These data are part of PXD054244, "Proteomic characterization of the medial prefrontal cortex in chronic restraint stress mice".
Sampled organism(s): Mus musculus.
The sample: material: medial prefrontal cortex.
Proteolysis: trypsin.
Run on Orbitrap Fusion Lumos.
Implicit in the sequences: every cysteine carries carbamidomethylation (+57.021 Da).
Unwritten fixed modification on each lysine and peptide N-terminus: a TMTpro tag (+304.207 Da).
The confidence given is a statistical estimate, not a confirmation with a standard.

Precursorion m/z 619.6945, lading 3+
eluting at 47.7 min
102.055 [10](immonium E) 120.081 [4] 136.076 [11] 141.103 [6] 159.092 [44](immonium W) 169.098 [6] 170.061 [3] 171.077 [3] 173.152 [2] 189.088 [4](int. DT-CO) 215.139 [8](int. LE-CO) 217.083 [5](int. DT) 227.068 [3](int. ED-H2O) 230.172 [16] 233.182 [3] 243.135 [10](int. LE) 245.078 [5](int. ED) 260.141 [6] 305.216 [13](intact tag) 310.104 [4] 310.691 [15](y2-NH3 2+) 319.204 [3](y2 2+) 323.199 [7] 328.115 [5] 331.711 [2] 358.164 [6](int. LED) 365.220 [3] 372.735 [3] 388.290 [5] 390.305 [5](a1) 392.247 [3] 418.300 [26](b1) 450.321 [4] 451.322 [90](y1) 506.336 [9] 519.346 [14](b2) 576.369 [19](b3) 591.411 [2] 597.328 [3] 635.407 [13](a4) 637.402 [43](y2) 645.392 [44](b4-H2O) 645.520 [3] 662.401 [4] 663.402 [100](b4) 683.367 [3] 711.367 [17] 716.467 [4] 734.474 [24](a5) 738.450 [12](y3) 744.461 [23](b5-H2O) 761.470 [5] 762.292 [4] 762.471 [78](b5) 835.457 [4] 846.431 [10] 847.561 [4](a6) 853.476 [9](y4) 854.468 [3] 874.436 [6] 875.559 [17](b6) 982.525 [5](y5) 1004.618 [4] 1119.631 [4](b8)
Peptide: LTGSVLEDTWK
Match confidence: 0.99
Other possibilities: -
Modified residues: only the fixed ones; Intensity explained: 79%; Bonds covered: 10 of 10; Taxon: Mus musculus; Residues whose order the peaks leave open: none